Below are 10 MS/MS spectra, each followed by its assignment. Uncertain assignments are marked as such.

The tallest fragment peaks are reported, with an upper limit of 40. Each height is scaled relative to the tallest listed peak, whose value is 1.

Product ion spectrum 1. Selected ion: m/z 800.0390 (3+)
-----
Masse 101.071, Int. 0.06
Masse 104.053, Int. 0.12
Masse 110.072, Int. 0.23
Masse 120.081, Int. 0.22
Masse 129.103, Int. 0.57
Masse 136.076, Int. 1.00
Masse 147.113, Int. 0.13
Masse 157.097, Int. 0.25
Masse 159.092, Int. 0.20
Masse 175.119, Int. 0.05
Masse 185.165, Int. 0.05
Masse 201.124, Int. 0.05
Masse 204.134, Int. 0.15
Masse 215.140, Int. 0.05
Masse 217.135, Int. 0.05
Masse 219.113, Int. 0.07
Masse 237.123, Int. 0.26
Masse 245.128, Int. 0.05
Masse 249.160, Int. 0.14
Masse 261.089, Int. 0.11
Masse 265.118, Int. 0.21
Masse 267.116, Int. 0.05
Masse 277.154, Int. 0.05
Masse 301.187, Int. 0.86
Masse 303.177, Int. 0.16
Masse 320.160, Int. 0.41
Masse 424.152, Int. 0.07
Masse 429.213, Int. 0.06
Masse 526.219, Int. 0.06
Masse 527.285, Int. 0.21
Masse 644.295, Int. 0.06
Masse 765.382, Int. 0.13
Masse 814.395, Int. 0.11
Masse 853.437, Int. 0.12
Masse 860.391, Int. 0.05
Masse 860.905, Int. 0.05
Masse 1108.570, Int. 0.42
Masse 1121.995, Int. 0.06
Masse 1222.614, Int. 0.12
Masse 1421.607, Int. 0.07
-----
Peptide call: [+43.0058]-LYMEVFEYTRPMMHPEPGK (low, 40%) / other (low, 60%)
Fragment ions: 147.113 = y1 +K; 204.134 = y2 +G; 301.187 = y3 +P; 527.285 = y5 +PE; 157.097 = b1 +[+43.0058]-L; 320.160 = b2 +Y; 129.103 = a1; 237.123 = internal-YT-CO; 261.089 = internal-ME; 265.118 = internal-YT; 424.152 = internal-YME; 104.053 = immonium M; 110.072 = immonium H; 120.081 = immonium F; 136.076 = immonium Y

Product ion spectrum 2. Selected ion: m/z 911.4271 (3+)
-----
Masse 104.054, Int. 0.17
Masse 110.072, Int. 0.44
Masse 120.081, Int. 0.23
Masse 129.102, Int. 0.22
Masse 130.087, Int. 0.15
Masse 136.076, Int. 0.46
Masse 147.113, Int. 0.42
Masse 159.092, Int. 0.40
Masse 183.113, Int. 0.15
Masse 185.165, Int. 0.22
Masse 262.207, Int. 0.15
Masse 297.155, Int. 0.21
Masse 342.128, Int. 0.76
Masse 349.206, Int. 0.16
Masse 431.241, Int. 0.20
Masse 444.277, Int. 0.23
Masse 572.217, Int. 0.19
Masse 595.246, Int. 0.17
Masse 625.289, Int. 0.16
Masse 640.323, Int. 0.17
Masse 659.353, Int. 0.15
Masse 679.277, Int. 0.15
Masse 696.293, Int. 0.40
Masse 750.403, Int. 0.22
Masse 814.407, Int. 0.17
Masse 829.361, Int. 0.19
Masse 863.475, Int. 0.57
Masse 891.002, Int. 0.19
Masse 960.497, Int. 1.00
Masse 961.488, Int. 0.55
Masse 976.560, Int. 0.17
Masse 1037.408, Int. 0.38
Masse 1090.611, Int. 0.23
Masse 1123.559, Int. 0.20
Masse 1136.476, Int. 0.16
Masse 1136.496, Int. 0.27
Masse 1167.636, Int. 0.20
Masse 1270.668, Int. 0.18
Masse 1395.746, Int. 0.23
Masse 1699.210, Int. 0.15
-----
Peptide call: no confident match

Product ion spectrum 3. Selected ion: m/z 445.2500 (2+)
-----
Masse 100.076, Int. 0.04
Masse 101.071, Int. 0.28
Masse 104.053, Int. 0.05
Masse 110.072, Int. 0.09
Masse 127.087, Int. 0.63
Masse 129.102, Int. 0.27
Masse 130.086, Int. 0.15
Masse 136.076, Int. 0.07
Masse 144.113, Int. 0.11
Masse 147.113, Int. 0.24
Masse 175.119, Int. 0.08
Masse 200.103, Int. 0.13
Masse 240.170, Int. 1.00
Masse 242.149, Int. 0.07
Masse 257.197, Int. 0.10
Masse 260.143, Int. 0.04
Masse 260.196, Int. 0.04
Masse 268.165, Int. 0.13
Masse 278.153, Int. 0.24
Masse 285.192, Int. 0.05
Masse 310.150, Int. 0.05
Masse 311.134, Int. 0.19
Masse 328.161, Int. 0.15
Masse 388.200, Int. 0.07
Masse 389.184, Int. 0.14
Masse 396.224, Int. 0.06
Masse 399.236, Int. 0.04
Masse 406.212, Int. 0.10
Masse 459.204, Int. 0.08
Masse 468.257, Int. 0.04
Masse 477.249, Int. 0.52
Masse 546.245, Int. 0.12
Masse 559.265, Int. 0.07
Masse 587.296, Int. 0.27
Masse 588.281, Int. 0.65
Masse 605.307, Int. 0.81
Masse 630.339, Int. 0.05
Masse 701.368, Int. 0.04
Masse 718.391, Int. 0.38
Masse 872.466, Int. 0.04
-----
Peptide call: [+43.0058]-KLQAQMK (medium, 75%) / K[+43.0058]LQAQMK (very low, 15%)
Localization is not certain.
Fragment ions (first sequence): 147.113 = y1 +K; 278.153 = y2 +M; 406.212 = y3 +Q; 477.249 = y4 +A; 605.307 = y5 +Q; 718.391 = y6 +L; 285.192 = b2 +[+43.0058]-KL; 129.102 = y1-H2O; 130.086 = y1-NH3; 260.143 = y2-H2O; 388.200 = y3-H2O; 389.184 = y3-NH3; 588.281 = y5-NH3; 701.368 = y6-NH3; 268.165 = b2-NH3; 396.224 = b3-NH3; 144.113 = a1; 257.197 = a2; 200.103 = internal-QA; 242.149 = internal-LQ; 328.161 = internal-QAQ; 459.204 = internal-QAQM; 101.071 = immonium Q; 104.053 = immonium M

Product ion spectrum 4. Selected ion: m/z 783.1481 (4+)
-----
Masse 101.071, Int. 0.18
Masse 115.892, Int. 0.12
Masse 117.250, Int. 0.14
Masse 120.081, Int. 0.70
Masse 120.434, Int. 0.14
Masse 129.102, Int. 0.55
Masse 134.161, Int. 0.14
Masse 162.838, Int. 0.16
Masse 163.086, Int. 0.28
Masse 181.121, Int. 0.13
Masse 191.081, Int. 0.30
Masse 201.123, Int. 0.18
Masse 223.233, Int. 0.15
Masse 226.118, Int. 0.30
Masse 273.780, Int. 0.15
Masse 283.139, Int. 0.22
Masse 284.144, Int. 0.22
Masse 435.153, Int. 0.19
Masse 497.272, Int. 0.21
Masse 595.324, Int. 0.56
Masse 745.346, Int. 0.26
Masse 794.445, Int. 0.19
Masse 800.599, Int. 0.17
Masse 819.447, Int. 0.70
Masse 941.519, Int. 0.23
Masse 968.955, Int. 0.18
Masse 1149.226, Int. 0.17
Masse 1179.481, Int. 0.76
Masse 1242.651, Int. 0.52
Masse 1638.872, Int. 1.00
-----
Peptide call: [+43.0058]-FEDIKDWSDLVTPQGIMGIFAKPDHVK (very low, 35%) / other (medium, 65%)
Fragment ions: 595.324 = y5; 794.445 = y7 +AK; 941.519 = y8 +F; 1242.651 = y11 +MGI; 819.447 = y15++; 191.081 = b1 +[+43.0058]-F; 435.153 = b3 +ED; 1179.481 = b9; 129.102 = y1-H2O; 163.086 = a1; 201.123 = internal-VT; 226.118 = internal-PQ; 283.139 = internal-PQG; 101.071 = immonium Q; 120.081 = immonium F

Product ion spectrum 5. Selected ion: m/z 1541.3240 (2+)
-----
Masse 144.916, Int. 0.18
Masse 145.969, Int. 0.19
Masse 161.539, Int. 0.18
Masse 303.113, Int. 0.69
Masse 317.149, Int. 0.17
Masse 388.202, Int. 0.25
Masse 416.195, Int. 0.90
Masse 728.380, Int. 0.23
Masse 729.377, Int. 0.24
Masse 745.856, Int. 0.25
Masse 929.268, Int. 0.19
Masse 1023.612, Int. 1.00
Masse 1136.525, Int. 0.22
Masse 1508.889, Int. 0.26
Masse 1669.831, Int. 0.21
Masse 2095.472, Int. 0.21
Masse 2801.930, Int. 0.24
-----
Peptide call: [+43.0058]-MQILQAVQTNELAFDNAKPVISPLELR (low, 40%) / other (low, 60%)
Fragment ions: 1023.612 = y9; 303.113 = b2 +[+43.0058]-MQ; 416.195 = b3 +I; 728.380 = b6 +LQA; 388.202 = a3

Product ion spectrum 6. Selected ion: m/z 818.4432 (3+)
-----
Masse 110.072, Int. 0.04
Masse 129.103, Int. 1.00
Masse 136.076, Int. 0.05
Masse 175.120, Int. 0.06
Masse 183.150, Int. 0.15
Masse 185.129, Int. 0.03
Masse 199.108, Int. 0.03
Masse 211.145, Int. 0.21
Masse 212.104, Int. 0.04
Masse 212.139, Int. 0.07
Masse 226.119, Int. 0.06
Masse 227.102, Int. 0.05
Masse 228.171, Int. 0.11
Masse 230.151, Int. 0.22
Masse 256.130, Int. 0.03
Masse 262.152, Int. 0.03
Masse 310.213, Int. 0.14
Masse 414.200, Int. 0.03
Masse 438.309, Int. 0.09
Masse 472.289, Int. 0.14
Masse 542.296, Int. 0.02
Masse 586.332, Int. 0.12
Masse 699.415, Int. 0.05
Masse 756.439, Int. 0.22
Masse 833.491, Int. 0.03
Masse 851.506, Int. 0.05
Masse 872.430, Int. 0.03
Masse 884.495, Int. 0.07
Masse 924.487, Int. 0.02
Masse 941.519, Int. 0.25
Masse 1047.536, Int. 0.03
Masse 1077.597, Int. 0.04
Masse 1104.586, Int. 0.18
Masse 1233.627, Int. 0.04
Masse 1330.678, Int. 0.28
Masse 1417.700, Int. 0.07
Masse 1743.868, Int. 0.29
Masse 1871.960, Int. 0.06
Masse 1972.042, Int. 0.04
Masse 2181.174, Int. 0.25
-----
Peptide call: TKPIVK[+43.0058]PQTSPEYGQGINPISR (low, 40%) / [+43.0058]-TKPIVKPQTSPEYGQGINPISR (low, 40%) / TK[+43.0058]PIVKPQTSPEYGQGINPISR (very low, 10%)
Localization is not certain.
Protein: Double-stranded RNA-binding protein Staufen homolog 1 (STAU1, O95793)
Fragment ions (first sequence): 175.120 = y1 +R; 262.152 = y2 +S; 472.289 = y4 +PI; 586.332 = y5 +N; 699.415 = y6 +I; 756.439 = y7 +G; 884.495 = y8 +Q; 941.519 = y9 +G; 1104.586 = y10 +Y; 1233.627 = y11 +E; 1330.678 = y12 +P; 1417.700 = y13 +S; 1743.868 = y16 +PQT; 230.151 = b2 +TK; 924.487 = y9-NH3; 212.139 = b2-H2O; 183.150 = internal-PI-CO; 199.108 = internal-PE-CO; 211.145 = internal-PI; 212.104 = internal-NP; 226.119 = internal-PQ; 227.102 = internal-PE; 310.213 = internal-PIV; 414.200 = internal-PQTS; 438.309 = internal-KPIV; 136.076 = immonium Y

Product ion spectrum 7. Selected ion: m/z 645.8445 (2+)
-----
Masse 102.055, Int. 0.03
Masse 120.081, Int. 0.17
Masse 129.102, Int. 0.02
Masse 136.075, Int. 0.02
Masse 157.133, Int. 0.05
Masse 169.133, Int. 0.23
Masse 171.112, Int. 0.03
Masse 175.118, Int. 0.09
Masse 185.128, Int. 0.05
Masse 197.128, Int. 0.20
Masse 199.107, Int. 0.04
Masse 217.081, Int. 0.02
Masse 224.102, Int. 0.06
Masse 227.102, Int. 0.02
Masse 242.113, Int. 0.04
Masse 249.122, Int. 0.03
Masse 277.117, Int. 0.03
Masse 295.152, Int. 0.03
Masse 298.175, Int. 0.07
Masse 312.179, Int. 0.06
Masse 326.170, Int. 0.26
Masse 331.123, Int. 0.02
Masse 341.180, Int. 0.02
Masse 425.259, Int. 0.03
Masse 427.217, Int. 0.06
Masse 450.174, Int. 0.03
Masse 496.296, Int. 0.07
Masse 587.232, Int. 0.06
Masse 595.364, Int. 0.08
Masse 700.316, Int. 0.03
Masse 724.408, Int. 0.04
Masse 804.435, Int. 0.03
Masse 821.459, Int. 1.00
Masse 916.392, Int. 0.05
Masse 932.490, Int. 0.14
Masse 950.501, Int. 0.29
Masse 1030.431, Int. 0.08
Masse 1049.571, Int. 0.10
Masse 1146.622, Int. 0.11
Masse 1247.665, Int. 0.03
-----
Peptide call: [+43.0058]-TPVEPEVAIHR (fairly high, 90%)
Protein: Small ribosomal subunit protein uS10 (RPS20, P60866)
Order not fixed by the main ion series: none
Fragment ions: 175.118 = y1 +R; 312.179 = y2 +H; 425.259 = y3 +I; 496.296 = y4 +A; 595.364 = y5 +V; 724.408 = y6 +E; 821.459 = y7 +P; 950.501 = y8 +E; 1049.571 = y9 +V; 1146.622 = y10 +P; 242.113 = b2 +[+43.0058]-TP; 341.180 = b3 +V; 295.152 = y2-NH3; 804.435 = y7-NH3; 932.490 = y8-H2O; 224.102 = b2-H2O; 157.133 = internal-AI-CO; 169.133 = internal-PV-CO; 171.112 = internal-VA; 185.128 = internal-AI; 197.128 = internal-PV; 199.107 = internal-EP-CO; 227.102 = internal-EP; 326.170 = internal-PVE; 102.055 = immonium E

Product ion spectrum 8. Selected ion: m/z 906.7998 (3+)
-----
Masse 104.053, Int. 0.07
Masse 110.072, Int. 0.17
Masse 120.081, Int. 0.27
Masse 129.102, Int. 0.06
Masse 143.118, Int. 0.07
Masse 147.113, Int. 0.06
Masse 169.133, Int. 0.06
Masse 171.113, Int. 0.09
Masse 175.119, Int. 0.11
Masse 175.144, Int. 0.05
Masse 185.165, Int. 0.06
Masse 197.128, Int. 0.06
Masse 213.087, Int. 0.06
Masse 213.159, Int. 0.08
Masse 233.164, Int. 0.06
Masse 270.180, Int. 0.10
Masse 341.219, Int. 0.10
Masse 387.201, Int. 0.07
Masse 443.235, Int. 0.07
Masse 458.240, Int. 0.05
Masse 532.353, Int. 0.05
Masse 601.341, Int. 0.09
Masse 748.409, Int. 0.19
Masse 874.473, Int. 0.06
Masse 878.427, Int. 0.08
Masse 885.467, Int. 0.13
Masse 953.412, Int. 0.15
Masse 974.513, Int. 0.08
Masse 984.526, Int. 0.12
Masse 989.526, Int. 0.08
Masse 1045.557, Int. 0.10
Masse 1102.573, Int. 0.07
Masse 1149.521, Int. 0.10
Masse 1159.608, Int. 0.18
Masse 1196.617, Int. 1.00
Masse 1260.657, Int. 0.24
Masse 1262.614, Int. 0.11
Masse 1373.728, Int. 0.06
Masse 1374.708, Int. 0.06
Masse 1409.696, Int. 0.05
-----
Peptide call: [+43.0058]-TMPDLHSQPVLFIPDVHFANLQR (very low, 30%) / other (medium, 70%)
Fragment ions: 175.119 = y1 +R; 601.341 = y5; 748.409 = y6 +F; 885.467 = y7 +H; 443.235 = y7++; 984.526 = y8 +V; 1196.617 = y10 +PD; 953.412 = b8; 1149.521 = b10 +PV; 1262.614 = b11 +L; 1409.696 = b12 +F; 874.473 = y15-H2O++; 169.133 = internal-PV-CO; 185.165 = internal-VL-CO; 197.128 = internal-PV; 213.087 = internal-PD; 213.159 = internal-VL; 104.053 = immonium M; 110.072 = immonium H; 120.081 = immonium F

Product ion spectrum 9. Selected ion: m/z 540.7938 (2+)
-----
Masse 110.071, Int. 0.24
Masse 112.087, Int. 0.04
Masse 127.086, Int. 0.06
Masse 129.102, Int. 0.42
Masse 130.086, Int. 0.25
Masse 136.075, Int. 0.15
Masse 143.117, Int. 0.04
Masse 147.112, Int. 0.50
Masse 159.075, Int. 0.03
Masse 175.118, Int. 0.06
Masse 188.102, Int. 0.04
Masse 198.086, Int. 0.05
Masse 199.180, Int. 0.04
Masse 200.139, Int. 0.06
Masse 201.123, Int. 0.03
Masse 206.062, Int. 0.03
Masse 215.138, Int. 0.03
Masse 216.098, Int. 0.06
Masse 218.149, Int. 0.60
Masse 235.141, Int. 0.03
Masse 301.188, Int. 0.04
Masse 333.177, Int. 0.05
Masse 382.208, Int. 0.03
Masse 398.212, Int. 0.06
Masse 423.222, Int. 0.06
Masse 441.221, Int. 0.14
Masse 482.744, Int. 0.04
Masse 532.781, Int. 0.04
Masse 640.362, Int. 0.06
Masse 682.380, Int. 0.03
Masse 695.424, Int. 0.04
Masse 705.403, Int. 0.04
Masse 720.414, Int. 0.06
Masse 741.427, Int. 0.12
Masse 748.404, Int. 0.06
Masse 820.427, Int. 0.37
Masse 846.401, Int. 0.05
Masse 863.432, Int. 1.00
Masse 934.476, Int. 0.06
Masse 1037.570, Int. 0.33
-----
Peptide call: [+43.0058]-GPSRPPLDAK (fairly high, 85%) / other (very low, 15%)
Protein: DNA dC->dU-editing enzyme APOBEC-3G (APOBEC3G, Q9HC16)
Order not fixed by the main ion series: G1-P2, S3-R4, P5-L7
Fragment ions: 147.112 = y1 +K; 218.149 = y2 +A; 333.177 = y3 +D; 640.362 = y6 +PPL; 198.086 = b2 +[+43.0058]-GP; 441.221 = b4 +SR; 748.404 = b7 +PPL; 863.432 = b8 +D; 934.476 = b9 +A; 129.102 = y1-H2O; 130.086 = y1-NH3; 200.139 = y2-H2O; 201.123 = y2-NH3; 846.401 = b8-NH3; 720.414 = a7; 423.222 = internal-PPLD; 112.087 = immonium R-NH3

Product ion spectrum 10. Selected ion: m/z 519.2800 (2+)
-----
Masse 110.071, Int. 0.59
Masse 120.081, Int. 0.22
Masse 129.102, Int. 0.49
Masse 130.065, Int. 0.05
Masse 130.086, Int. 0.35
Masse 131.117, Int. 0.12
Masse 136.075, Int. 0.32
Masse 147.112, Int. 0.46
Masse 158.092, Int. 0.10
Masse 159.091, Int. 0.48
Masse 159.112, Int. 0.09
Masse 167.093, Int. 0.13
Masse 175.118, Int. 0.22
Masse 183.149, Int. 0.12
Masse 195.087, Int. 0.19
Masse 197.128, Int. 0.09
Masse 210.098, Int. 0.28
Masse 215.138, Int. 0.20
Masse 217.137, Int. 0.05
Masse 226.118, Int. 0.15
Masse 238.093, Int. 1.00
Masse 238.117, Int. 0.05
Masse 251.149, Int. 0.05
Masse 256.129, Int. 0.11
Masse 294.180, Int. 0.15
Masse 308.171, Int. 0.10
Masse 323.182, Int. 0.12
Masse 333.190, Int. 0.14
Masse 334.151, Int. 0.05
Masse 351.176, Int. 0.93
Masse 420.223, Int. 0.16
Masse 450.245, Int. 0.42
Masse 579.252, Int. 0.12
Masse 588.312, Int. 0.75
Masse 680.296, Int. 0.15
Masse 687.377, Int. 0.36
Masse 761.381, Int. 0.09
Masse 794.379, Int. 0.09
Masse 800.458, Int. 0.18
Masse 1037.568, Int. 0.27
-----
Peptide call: [+43.0058]-GHLVPASWK (fairly high, 90%)
Protein: Tyrosine-protein kinase JAK3 (JAK3, P52333)
Order not fixed by the main ion series: G1-H2, P5-A6
Fragment ions: 147.112 = y1 +K; 333.190 = y2 +W; 420.223 = y3 +S; 588.312 = y5 +PA; 687.377 = y6 +V; 800.458 = y7 +L; 238.093 = b2 +[+43.0058]-GH; 351.176 = b3 +L; 450.245 = b4 +V; 129.102 = y1-H2O; 130.086 = y1-NH3; 210.098 = a2; 323.182 = a3; 197.128 = internal-VP; 238.117 = internal-PAS-H2O; 251.149 = internal-HL; 256.129 = internal-PAS; 110.071 = immonium H; 159.091 = immonium W

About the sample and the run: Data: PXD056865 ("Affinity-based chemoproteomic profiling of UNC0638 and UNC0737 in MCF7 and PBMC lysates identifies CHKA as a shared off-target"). Taxonomy: Homo sapiens. Affinity-based chemoproteomics was used to find protein targets of the G9a/GLP inhibitor UNC0638 and its inactive control UNC0737. A biotinylated UNC0638 analogue on streptavidin beads enriched binders from MCF7 or PBMC lysates pre-incubated with DMSO, UNC0638 or UNC0737 as competitors. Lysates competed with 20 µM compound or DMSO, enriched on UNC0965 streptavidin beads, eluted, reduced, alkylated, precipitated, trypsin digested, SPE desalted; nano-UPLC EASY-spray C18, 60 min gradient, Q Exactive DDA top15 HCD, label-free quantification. Digestion protease: trypsin. Tandem mass spectra were obtained on Q Exactive. Where isotope peaks gave a fragment's charge, it was converted to its singly charged m/z.